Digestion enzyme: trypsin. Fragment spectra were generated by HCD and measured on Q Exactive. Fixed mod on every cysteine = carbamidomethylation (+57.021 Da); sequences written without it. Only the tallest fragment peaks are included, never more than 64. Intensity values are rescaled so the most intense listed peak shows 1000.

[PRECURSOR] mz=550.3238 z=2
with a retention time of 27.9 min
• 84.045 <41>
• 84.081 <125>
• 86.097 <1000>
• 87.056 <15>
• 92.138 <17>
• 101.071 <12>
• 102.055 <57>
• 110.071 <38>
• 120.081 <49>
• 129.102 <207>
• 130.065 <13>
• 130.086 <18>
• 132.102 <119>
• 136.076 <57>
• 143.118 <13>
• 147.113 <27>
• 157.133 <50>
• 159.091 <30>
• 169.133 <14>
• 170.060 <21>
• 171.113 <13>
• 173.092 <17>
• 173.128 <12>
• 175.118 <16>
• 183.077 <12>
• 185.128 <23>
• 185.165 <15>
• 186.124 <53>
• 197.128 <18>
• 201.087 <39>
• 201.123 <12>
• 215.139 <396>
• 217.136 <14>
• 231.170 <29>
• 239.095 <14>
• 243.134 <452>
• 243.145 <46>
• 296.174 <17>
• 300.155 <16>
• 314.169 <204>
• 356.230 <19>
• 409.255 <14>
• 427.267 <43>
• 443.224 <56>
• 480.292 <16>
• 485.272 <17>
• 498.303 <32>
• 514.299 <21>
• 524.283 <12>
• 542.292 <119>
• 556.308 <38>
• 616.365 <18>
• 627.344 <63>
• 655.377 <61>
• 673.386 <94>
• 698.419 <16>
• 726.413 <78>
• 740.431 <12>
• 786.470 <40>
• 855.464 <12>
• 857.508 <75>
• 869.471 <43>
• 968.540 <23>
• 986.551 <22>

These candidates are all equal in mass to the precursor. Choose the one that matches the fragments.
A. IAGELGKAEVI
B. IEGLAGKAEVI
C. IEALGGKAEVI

The answer is C, IEALGGKAEVI.

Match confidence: secure
Fragment ions:
  86.097 immonium L/I
  243.134 b2
  215.139 a2
  314.169 b3
  84.081 immonium K-NH3
  132.102 y1
  673.386 y7
  857.508 y9
  655.377 y7-H2O
  102.055 immonium E
  186.124 int GK
  157.133 int AL-CO
  243.145 int GGK
  869.471 b9
  84.045 immonium E-H2O
  786.470 y8
  201.087 int EA
  231.170 y2
  968.540 b10
  185.128 int AL
  986.551 y10
  356.230 int LGGK
  616.365 y6
  173.092 int EA-CO
  300.155 int AEV
  143.118 int LG-CO
  171.113 int LG
  183.077 int EA-H2O
  740.431 b8